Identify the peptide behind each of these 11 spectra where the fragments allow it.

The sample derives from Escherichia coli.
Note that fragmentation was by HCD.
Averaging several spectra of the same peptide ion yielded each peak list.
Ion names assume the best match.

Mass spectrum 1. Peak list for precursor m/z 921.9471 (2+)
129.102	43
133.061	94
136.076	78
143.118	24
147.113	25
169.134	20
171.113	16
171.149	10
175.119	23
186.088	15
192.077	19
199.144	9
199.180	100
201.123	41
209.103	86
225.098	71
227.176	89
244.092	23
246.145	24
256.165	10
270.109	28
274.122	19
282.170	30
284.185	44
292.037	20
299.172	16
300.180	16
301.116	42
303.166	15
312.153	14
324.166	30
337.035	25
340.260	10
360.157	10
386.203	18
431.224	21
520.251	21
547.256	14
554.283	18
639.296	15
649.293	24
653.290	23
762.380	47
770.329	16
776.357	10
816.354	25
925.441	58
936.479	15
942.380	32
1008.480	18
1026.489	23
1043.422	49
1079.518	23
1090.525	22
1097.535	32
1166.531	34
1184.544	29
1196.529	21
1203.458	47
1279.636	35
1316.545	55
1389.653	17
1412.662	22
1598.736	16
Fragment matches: 133.06 y(1) +N, 246.15 y(2) +L, 303.17 y(3) +G, 431.22 y(4) +Q, 209.10 b(2) +AH, 520.25 b(5) +PDV, 649.29 b(6) +E, 762.38 b(7) +L, 925.44 b(8) +Y, 1026.49 b(9) +T, 1097.54 b(10) +A, 1412.66 b(13) +SID, 1008.48 b(9)-H2O, 1079.52 b(10)-H2O, 1279.64 b(12)-H2O, 299.17 internal QGL, 301.12 internal DQG, 312.15 internal PDV, 554.28 internal PDVEL, 136.08 immonium Y
ID: AHPDVELYTASIDQGLN
P(correct): 99%
Modified residues: none
Formula: C80H123N21O29
Matched intensity: 37%
Cleavages seen: 11 of 16

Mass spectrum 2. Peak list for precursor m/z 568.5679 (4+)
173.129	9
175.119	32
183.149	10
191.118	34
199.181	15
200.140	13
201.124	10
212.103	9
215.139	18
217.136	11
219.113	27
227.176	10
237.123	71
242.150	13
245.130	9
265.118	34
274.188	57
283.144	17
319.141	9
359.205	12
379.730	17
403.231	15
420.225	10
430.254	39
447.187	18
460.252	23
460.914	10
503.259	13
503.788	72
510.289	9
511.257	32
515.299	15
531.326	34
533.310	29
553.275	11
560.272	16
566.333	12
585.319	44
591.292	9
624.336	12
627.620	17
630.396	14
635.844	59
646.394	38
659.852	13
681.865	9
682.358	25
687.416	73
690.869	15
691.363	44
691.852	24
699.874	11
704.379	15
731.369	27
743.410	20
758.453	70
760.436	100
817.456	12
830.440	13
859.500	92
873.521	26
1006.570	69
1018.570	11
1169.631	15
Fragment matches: 175.12 y(1) +R, 274.19 y(2) +V, 403.23 y(3) +E, 531.33 y(4) +K, 630.40 y(5) +V, 687.42 y(6) +G, 758.45 y(7) +A, 379.73 y(7)²⁺, 859.50 y(8) +T, 430.25 y(8)²⁺, 1006.57 y(9) +F, 503.79 y(9)²⁺, 1169.63 y(10) +Y, 585.32 y(10)²⁺, 635.84 y(11)²⁺ +T, 699.87 y(12)²⁺ +Q, 420.23 b(4), 533.31 b(5) +L, 646.39 b(6) +L, 760.44 b(7) +N, 873.52 b(8) +L, 690.87 y(12)-H2O²⁺, 691.36 y(12)-NH3²⁺, 515.30 b(5)-H2O, 743.41 b(7)-NH3, 199.18 internal LL-CO, 227.18 internal LL, 237.12 internal TY-CO, 242.15 internal LQ, 265.12 internal TY
ID: AGYKLLNLQTYFTAGVKEVR
P(correct): 99%
Modified residues: none
Formula: C105H167N27O29
Matched intensity: 69%
Cleavages seen: 16 of 19

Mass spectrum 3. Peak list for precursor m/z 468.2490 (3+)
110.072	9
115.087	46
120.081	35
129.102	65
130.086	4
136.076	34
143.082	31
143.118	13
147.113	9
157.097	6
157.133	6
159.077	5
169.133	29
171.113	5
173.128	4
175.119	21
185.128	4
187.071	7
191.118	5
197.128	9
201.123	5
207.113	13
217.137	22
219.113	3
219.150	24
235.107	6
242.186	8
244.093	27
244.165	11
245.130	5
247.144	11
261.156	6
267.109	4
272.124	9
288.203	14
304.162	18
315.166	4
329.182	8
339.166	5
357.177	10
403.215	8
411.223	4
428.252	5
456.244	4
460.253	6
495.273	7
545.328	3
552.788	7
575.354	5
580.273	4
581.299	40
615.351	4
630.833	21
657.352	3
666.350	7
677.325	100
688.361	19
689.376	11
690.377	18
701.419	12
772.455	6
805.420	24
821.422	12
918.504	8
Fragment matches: 175.12 y(1) +R, 304.16 y(2) +E, 580.27 y(4) +FE, 677.33 y(5) +P, 339.17 y(5)²⁺, 805.42 y(6) +K, 403.22 y(6)²⁺, 918.50 y(7) +L, 495.27 y(8)²⁺ +A, 552.79 y(9)²⁺ +D, 581.30 y(10)²⁺ +G, 630.83 y(11)²⁺ +V, 666.35 y(12)²⁺ +A, 143.08 b(2) +AA, 657.35 y(12)-H2O²⁺, 115.09 a(2), 129.10 internal VG-CO, 143.12 internal AV-CO, 157.10 internal VG, 157.13 internal AL-CO, 159.08 internal DA-CO, 171.11 internal AV, 185.13 internal AL, 187.07 internal DA, 217.14 internal PF-CO, 242.19 internal LK, 244.09 internal GDA, 245.13 internal PF, 272.12 internal VGD, 357.18 internal GDAL, 428.25 internal DALK, 120.08 immonium F
ID: AAVGDALKPFEER
P(correct): 99%
Modified residues: none
Formula: C62H99N17O20
Matched intensity: 65%
Cleavages seen: 11 of 12

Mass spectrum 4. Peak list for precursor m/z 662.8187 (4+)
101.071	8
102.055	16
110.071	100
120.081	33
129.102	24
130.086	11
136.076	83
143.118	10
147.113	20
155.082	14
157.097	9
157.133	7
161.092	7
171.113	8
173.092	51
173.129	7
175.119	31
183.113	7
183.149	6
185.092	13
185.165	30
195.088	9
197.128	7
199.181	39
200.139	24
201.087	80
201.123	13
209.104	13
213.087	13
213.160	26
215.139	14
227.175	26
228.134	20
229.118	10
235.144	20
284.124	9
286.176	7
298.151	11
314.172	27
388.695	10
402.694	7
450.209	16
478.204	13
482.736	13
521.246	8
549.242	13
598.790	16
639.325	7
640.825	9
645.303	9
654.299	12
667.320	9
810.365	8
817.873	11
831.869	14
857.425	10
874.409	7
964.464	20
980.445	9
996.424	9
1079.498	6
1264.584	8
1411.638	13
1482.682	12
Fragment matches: 161.09 y(2) +AA, 298.15 y(3) +H, 645.30 y(6) +PSY, 964.46 y(8) +YR, 482.74 y(8)²⁺, 1079.50 y(9) +D, 1264.58 y(11) +NA, 1411.64 y(12) +F, 1482.68 y(13) +A, 810.37 y(14)²⁺ +H, 874.41 y(16)²⁺ +AG, 980.45 y(18)²⁺ +PD, 201.09 b(2) +AE, 314.17 b(3) +I, 173.09 a(2), 286.18 a(3), 157.10 internal PS-CO, 185.09 internal PS, 185.17 internal IV-CO, 195.09 internal GH, 199.18 internal II-CO, 209.10 internal HA, 213.09 internal PD, 213.16 internal IV, 227.18 internal II, 284.12 internal PDA, 478.20 internal PDAGH, 549.24 internal PDAGHA, 102.06 immonium E, 110.07 immonium H, 120.08 immonium F, 136.08 immonium Y
ID: AEIIVYPDAGHAFNADYRPSYHAA
P(correct): 99%
Modified residues: none
Formula: C121H170N32O36
Matched intensity: 65%
Cleavages seen: 13 of 23

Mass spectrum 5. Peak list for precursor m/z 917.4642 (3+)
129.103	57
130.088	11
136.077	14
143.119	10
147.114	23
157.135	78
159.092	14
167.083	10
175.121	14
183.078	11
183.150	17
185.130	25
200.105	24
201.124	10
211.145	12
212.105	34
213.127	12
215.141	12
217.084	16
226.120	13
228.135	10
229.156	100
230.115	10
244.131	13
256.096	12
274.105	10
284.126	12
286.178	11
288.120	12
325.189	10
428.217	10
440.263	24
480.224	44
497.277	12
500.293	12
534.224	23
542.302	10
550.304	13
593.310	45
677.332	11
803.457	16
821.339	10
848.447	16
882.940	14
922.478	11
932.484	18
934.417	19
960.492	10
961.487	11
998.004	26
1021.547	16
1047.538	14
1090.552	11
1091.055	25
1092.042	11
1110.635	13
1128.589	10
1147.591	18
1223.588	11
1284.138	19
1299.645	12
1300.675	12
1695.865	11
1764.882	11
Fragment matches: 147.11 y(1) +K, 960.49 y(7), 1090.55 y(19)²⁺, 185.13 b(2) +AI, 129.10 y(1)-H2O, 130.09 y(1)-NH3, 157.14 a(2), 136.08 immonium Y, 961.49 y(7) isotope, 1091.06 y(19)²⁺ isotope
ID: AIDGTLSVMVGGDKAIFDKYYDLMK
P(correct): 60%

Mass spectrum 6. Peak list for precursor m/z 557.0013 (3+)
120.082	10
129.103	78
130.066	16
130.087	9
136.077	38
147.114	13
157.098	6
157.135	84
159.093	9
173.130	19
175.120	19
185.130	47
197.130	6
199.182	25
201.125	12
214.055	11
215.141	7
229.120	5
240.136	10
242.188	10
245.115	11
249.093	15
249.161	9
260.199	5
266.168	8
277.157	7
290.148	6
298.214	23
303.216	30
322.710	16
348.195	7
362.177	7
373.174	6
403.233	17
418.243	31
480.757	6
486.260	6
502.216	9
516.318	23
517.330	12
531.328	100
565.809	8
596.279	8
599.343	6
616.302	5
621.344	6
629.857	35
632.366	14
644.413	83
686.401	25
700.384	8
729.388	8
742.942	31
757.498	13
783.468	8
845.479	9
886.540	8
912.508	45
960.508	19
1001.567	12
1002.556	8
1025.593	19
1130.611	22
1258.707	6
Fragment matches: 147.11 y(1) +K, 303.22 y(2) +R, 418.24 y(3) +D, 531.33 y(4) +I, 266.17 y(4)²⁺, 644.41 y(5) +I, 322.71 y(5)²⁺, 757.50 y(6) +I, 886.54 y(7) +E, 1001.57 y(8) +D, 1130.61 y(9) +E, 565.81 y(9)²⁺, 1258.71 y(10) +K, 629.86 y(10)²⁺, 686.40 y(11)²⁺ +L, 742.94 y(12)²⁺ +L, 185.13 b(2) +AL, 298.21 b(3) +L, 783.47 b(7), 912.51 b(8) +E, 1025.59 b(9) +I, 129.10 y(1)-H2O, 130.09 y(1)-NH3, 621.34 y(10)-NH3²⁺, 157.14 a(2), 201.13 internal ID-CO, 229.12 internal ID, 242.19 internal LK, 373.17 internal KED, 486.26 internal LKED, 502.22 internal KEDE, 1002.56 y(8) isotope
ID: ALLLKEDEIIIDRK
P(correct): 99%
Modified residues: none
Formula: C75H133N19O23
Matched intensity: 68%
Cleavages seen: 12 of 13

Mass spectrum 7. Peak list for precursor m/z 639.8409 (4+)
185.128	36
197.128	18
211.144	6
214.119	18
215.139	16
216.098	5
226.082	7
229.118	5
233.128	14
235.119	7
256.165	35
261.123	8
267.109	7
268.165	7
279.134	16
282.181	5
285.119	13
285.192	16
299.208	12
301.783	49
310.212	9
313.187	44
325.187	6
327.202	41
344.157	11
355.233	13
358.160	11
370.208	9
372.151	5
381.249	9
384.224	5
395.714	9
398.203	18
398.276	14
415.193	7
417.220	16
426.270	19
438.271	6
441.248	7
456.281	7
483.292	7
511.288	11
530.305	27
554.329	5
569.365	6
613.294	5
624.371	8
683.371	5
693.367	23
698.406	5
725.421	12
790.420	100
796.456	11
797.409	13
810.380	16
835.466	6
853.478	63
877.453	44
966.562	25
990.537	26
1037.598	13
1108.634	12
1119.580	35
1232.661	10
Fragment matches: 417.22 y(3) +QNR, 530.31 y(4) +L, 693.37 y(5) +Y, 790.42 y(6) +P, 395.71 y(6)²⁺, 877.45 y(7) +S, 990.54 y(8) +L, 1119.58 y(9) +E, 1232.66 y(10) +I, 185.13 b(2) +AI, 256.17 b(3) +A, 327.20 b(4) +A, 426.27 b(5) +V, 483.29 b(6) +G, 554.33 b(7) +A, 683.37 b(8) +E, 797.41 b(9) +N, 299.21 a(4), 398.28 a(5), 216.10 internal TN, 233.13 internal PY-CO, 261.12 internal PY, 344.16 internal TNQ, 355.23 internal IAAV, 372.15 internal GAEN, 415.19 internal ATNQ
ID: AIAAVGAENIATNQIELSPYLQNR
P(correct): 99%
Modified residues: none
Formula: C111H182N32O37
Matched intensity: 51%
Cleavages seen: 16 of 23

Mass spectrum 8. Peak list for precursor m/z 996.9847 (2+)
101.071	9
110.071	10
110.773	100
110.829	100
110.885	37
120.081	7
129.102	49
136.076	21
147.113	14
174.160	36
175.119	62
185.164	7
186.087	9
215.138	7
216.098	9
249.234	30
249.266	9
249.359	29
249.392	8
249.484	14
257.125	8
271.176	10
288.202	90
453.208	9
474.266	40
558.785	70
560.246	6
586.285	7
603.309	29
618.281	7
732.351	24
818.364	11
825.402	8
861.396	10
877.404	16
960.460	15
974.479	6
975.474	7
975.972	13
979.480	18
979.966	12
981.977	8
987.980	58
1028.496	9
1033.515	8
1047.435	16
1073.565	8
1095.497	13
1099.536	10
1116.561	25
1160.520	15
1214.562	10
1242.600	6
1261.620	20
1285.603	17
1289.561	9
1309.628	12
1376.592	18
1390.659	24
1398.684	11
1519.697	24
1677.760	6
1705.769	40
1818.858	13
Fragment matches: 175.12 y(1) +R, 288.20 y(2) +L, 474.27 y(4) +GE, 603.31 y(5) +E, 732.35 y(6) +E, 861.40 y(7) +E, 960.46 y(8) +V, 1116.56 y(9) +R, 558.79 y(9)²⁺, 825.40 y(14)²⁺, 186.09 b(3) +AGG, 257.13 b(4) +A, 877.40 b(10), 1033.52 b(11) +R, 1261.62 b(13) +VE, 1390.66 b(14) +E, 1519.70 b(15) +E, 1705.77 b(17) +GE, 1818.86 b(18) +L, 271.18 y(2)-NH3, 586.29 y(5)-NH3, 1099.54 y(9)-NH3, 1214.56 y(10)-NH3, 1285.60 y(11)-NH3, 1398.68 y(12)-NH3, 560.25 b(7)-H2O, 101.07 a(2), 1677.76 a(17), 987.98 precursor-H2O²⁺, 216.10 internal GAS, 120.08 immonium F
ID: AGGASSFLADRVEEEGELR
P(correct): 99%
Modified residues: none
Formula: C83H133N25O32
Matched intensity: 51%
Cleavages seen: 11 of 18

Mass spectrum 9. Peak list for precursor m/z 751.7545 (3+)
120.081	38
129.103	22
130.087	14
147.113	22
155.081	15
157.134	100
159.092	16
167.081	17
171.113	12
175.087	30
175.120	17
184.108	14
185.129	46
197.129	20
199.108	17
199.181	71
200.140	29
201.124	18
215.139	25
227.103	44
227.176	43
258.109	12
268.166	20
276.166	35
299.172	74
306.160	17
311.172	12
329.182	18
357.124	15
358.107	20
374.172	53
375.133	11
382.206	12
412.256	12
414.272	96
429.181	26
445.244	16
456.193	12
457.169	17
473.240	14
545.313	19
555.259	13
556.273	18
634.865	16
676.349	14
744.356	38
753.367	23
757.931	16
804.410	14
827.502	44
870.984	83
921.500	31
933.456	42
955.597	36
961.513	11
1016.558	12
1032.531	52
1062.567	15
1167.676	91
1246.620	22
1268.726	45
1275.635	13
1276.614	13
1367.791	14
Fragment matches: 175.12 y(1) +R, 276.17 y(2) +T, 827.50 y(7), 955.60 y(8) +K, 1167.68 y(10) +PD, 1268.73 y(11) +T, 634.87 y(11)²⁺, 1367.79 y(12) +V, 757.93 y(13)²⁺ +F, 870.98 y(15)²⁺ +PE, 921.50 y(16)²⁺ +T, 185.13 b(2) +AI, 299.17 b(3) +N, 412.26 b(4) +L, 157.13 a(2), 311.17 internal NLT-H2O, 329.18 internal NLT, 374.17 internal PEF, 445.24 internal FVTP, 473.24 internal PEFV, 120.08 immonium F
ID: AINLTPEFVTPDKPLVIETR
P(correct): 99%
Modified residues: none
Formula: C103H169N25O31
Matched intensity: 45%
Cleavages seen: 12 of 19

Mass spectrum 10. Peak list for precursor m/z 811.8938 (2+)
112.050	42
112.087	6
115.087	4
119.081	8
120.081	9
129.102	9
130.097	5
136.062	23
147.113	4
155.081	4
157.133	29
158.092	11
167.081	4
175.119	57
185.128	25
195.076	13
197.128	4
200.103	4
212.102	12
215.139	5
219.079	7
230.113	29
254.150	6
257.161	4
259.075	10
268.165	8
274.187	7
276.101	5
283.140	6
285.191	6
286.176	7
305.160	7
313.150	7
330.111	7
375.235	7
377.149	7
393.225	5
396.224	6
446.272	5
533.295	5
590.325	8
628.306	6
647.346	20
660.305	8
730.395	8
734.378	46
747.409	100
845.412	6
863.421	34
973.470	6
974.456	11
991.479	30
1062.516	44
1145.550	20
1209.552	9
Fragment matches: 175.12 y(1) +R, 274.19 y(2) +V, 375.24 y(3) +T, 446.27 y(4) +A, 590.33 y(6) +GS, 647.35 y(7) +G, 734.38 y(8) +S, 863.42 y(9) +E, 991.48 y(10) +Q, 1062.52 y(11) +A, 1209.55 y(12) +M[Oxidation], 185.13 b(2) +AL, 286.18 b(3) +T, 158.09 y(1)-NH3, 257.16 y(2)-NH3, 845.41 y(9)-H2O, 973.47 y(10)-H2O, 974.46 y(10)-NH3, 1145.55 y(12)-CH4SO, 660.31 y(13)-H2O²⁺, 268.17 b(3)-H2O, 396.22 b(4)-H2O, 157.13 a(2), 197.13 internal LT-H2O, 200.10 internal AQ, 212.10 internal TQ-H2O, 215.14 internal LT, 219.08 internal M[Oxidation]A, 230.11 internal TQ, 276.10 internal QM[Oxidation], 377.15 internal TQM[Oxidation], 112.09 immonium R-NH3
ID: ALTQM[Oxidation]AQESGGSATVR
P(correct): 99%
Modified residues: oxidation on M5
Formula: C64H111N21O26S
Matched intensity: 62%
Cleavages seen: 13 of 15

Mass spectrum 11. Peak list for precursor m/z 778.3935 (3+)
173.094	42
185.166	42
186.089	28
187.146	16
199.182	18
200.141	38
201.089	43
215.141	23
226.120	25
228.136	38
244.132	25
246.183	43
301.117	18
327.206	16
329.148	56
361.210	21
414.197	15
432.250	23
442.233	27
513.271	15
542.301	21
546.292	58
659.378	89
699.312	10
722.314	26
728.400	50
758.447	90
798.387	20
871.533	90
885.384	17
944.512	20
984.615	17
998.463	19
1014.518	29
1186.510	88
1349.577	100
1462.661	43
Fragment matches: 246.18 y(2) +KV, 361.21 y(3) +D, 432.25 y(4) +A, 546.29 y(5) +N, 659.38 y(6) +L, 758.45 y(7) +V, 871.53 y(8) +I, 984.62 y(9) +I, 201.09 b(2) +AE, 699.31 b(6), 798.39 b(7) +V, 1186.51 b(11), 1349.58 b(12) +Y, 1462.66 b(13) +I, 173.09 a(2), 186.09 internal NA, 200.14 internal LN-CO, 228.14 internal LN, 244.13 internal DK, 301.12 internal NAD, 327.21 internal VLN, 414.20 internal LNAD
ID: AEYTPHVDTGDYIIVLNADKV
P(correct): 99%
Modified residues: none
Formula: C105H161N25O35
Matched intensity: 70%
Cleavages seen: 12 of 20